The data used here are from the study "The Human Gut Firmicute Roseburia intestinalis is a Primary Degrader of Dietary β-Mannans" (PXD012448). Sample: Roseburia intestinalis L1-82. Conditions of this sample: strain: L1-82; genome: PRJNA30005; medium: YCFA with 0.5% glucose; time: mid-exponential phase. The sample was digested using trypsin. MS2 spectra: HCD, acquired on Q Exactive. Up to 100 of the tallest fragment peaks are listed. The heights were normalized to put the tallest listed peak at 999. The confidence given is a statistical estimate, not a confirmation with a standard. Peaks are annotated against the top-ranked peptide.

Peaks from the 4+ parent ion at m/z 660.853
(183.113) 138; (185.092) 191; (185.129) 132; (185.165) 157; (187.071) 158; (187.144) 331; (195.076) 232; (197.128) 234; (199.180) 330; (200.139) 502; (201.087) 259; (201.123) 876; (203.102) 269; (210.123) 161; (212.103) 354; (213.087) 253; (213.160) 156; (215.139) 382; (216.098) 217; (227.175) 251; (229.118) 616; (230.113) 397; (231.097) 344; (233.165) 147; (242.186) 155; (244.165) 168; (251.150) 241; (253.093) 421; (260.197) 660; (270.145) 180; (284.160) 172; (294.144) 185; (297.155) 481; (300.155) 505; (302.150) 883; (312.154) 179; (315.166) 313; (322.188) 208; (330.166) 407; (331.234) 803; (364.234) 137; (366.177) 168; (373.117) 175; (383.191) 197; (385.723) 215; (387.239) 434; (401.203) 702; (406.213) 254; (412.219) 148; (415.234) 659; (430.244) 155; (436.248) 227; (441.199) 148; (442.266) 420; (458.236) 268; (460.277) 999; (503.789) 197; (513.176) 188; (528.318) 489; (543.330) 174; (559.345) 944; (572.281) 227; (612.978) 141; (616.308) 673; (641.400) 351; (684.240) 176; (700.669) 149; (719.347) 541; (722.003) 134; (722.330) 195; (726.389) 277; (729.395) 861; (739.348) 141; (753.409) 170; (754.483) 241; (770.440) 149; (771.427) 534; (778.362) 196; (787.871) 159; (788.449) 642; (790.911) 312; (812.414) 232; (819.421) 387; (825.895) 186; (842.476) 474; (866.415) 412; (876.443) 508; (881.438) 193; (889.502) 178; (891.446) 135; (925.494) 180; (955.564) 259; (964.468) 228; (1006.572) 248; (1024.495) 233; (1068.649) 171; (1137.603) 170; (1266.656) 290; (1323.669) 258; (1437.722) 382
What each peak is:
mz,ion
260.197,y2+
331.234,y3+
460.277,y4+
559.345,y5+
788.449,y7+
889.502,y8+
187.071,b2+
315.166,b3+
412.219,b4+
616.308,b6+
729.395,b7+
842.476,b8+
955.564,b9+
1068.649,b10+
726.389,b13++
790.911,b14++
819.421,b15++
876.443,b16++
242.186,y2-H2O+
442.266,y4-H2O+
322.188,y6-NH3++
770.440,y7-H2O+
771.427,y7-NH3+
385.723,y7-H2O++
436.248,y8-H2O++
778.362,y14-NH3++
891.446,y16-NH3++
297.155,b3-H2O+
300.155,internal VEA
302.150,internal PGF
312.154,internal TVE-H2O
330.166,internal TVE
364.234,internal LLH
366.177,internal LHD
401.203,internal TVEA
415.234,internal PGFI
430.244,internal KPGF
513.176,internal HDME
528.318,internal PGFII
641.400,internal PGFIIL
Peptide candidates: {"DAKPGFIILLHDMEGNTQTVEAIK": "confident, 99%"}
Chemical formula: C117H190N30O37S | Explained intensity: 51% | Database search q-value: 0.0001 | From protein: Bifunctional xylanase/deacetylase (RIL182_02701, C7GD91) | Position in protein: 145-168 | Residues the ladder does not order: D1-A2, G5-F6, H11-M13, Q18-T19, I23-K24